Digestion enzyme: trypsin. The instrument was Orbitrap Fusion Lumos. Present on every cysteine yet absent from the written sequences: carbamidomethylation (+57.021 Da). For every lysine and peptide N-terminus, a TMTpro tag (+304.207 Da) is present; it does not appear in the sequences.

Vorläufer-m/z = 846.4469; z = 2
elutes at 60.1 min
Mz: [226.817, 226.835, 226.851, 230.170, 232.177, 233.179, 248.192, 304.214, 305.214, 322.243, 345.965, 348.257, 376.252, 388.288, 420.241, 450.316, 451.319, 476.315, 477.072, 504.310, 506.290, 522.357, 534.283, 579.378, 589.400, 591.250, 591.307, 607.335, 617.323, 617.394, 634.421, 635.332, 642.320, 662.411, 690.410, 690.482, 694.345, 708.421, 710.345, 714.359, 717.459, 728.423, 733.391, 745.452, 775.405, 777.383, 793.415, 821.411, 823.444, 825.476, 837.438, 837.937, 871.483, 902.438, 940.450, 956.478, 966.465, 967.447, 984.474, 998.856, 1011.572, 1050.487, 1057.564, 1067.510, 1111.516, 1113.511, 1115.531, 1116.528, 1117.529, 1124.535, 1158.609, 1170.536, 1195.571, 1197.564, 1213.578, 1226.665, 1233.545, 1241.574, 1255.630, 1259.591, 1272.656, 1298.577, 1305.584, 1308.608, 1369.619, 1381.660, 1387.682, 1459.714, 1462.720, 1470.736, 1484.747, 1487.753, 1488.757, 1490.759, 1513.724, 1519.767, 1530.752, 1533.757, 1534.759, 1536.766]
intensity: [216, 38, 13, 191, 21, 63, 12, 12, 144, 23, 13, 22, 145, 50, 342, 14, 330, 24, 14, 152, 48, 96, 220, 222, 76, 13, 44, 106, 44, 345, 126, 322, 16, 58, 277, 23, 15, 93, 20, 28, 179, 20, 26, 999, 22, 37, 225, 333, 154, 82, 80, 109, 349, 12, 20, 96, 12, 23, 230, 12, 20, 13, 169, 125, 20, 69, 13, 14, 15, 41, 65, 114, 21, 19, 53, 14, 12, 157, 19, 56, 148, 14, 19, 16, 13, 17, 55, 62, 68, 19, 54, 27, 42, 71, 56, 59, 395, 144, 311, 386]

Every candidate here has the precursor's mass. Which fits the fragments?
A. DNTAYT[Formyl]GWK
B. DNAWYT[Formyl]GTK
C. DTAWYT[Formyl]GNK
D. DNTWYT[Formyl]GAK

D, DNTWYT[Formyl]GAK. Ion types: b and y; matched: 8 for A, 6 for B, 4 for C and 16 for D.

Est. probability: 90%
Ion assignments: 305.214 = whole tag; 420.241 = b1; 451.319 = y1; 506.290 = a2; 522.357 = y2; 534.283 = b2; 579.378 = y3; 607.335 = a3; 617.323 = b3-H2O; 635.332 = b3; 690.410 = y4-H2O; 708.421 = y4; 793.415 = a4; 821.411 = b4; 837.438 = p-H2O^2+; 837.937 = p-NH3^2+; 871.483 = y5; 956.478 = a5; 966.465 = b5-H2O; 967.447 = b5-NH3; 984.474 = b5; 1057.564 = y6; 1113.511 = b6; 1158.609 = y7; 1170.536 = b7; 1213.578 = a8; 1241.574 = b8; 1255.630 = y8-NH3; 1272.656 = y8